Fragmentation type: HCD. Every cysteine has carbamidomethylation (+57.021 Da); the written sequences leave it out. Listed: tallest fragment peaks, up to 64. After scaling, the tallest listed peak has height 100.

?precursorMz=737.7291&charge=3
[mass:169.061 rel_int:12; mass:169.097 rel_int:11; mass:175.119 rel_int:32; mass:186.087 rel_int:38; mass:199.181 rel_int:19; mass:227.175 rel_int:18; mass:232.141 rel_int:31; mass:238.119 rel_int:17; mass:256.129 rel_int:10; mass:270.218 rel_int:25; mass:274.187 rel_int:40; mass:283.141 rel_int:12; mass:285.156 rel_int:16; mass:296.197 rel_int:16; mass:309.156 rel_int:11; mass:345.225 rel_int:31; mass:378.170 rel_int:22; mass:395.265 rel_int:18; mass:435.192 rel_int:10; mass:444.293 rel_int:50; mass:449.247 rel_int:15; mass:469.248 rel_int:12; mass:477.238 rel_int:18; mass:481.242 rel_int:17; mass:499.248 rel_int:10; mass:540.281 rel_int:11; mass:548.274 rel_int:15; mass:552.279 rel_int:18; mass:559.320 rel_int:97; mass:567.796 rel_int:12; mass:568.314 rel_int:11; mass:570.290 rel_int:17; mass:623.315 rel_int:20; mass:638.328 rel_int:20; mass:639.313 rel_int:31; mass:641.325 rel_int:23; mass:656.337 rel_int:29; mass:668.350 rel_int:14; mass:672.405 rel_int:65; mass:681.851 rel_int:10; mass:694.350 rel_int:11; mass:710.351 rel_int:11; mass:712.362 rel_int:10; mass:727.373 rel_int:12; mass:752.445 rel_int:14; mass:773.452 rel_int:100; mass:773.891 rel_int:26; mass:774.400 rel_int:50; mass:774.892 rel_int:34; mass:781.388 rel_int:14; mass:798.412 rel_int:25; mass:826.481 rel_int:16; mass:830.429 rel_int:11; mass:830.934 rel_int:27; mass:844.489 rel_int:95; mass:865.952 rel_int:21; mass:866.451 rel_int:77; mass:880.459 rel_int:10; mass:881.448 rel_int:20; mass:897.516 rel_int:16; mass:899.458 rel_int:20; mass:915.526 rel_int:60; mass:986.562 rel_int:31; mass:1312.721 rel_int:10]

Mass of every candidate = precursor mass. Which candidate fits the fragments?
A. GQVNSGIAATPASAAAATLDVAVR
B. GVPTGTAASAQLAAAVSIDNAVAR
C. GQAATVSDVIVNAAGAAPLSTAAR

Answer: A, GQVNSGIAATPASAAAATLDVAVR.

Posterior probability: 0.99
Peak identities: 175.119: y(1) +R; 274.187: y(2) +V; 345.225: y(3) +A; 444.293: y(4) +V; 559.320: y(5) +D; 672.405: y(6) +L; 773.452: y(7) +T; 844.489: y(8) +A; 915.526: y(9) +A; 986.562: y(10) +A; 1312.721: y(14); 186.087: b(2) +GQ; 285.156: b(3) +V; 656.337: b(7); 727.373: b(8) +A; 798.412: b(9) +A; 899.458: b(10) +T; 826.481: y(8)-H2O; 897.516: y(9)-H2O; 169.061: b(2)-NH3; 638.328: b(7)-H2O; 639.313: b(7)-NH3; 710.351: b(8)-NH3; 781.388: b(9)-NH3; 881.448: b(10)-H2O; 169.097: int(PA); 238.119: int(PAS-H2O); 256.129: int(PAS)